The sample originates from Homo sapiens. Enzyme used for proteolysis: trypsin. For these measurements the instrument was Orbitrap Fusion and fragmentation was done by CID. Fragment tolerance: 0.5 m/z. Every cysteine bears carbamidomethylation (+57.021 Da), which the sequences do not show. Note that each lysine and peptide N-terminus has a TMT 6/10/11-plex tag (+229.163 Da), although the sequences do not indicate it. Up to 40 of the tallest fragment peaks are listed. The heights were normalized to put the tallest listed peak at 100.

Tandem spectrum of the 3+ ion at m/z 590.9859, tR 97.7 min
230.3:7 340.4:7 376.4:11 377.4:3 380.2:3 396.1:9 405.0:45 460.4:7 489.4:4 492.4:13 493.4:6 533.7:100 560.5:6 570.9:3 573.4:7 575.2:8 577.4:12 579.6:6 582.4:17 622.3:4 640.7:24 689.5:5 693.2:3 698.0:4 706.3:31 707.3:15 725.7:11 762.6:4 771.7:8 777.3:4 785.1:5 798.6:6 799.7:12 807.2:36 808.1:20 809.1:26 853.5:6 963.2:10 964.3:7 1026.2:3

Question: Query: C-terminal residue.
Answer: It is arginine (R).

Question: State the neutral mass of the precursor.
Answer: Computed: 1769.936 Da. Method: (m/z − 1.00728) × 3.

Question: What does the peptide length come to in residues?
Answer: Length: 11 residues.

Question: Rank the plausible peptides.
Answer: FDVDAADEKFR
Posterior probability: 0.99

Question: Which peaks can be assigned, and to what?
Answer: 405.0: y4++ | 533.7: y7++ | 640.7: y9++ | 698.0: y10++ | 706.3: b4 | 777.3: b5 | 963.2: b7 | 725.7: b9++ | 380.2: b5-H2O++ | 707.3: b4 isotope | 964.3: b7 isotope

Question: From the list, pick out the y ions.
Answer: y4, y7, y9 and y10.

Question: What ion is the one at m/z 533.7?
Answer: Ion y7++ is the peak at m/z 533.7: the last 7 residues (AADEKFR), charge 2+.